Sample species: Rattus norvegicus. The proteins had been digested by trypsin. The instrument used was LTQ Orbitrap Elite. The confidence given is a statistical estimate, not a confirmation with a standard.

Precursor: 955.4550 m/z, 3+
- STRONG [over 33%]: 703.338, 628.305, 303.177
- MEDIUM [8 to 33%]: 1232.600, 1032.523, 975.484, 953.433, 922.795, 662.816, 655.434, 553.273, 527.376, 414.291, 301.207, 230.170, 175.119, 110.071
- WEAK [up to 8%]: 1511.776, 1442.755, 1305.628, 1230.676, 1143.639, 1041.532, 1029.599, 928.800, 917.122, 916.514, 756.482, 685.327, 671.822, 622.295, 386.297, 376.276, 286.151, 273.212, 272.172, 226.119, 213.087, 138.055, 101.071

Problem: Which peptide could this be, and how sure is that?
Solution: [TMT6plex]-ALIQTC[Carbamidomethyl]LNSPDS[Phospho]PPRSDPSTDQR
Probability correct: 0.98
Also possible: none

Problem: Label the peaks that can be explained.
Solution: 175.119 -> y1 | 303.177 -> y2 | 703.338 -> y6 | 628.305 -> y11(2+) | 301.207 -> b1 | 414.291 -> b2 | 527.376 -> b3 | 655.434 -> b4 | 756.482 -> b5 | 916.514 -> b6 | 1029.599 -> b7 | 1143.639 -> b8 | 1230.676 -> b9 | 1442.755 -> b11 | 286.151 -> y2-NH3 | 685.327 -> y6-H2O | 662.816 -> y12-H3PO4(2+) | 1511.776 -> b12-H3PO4 | 1032.523 -> b17-H3PO4(2+) | 1232.600 -> b21-H3PO4(2+) | 273.212 -> a1 | 386.297 -> a2 | 922.795 -> precursor-H3PO4(3+) | 213.087 -> int PD | 553.273 -> int PPRSD | 101.071 -> Imm-Q | 230.170 -> tag ion

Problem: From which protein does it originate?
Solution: Serum response factor (Srf, A6JIQ4), residues 209 to 231.

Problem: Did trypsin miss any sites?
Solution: 1 skipped, after R15.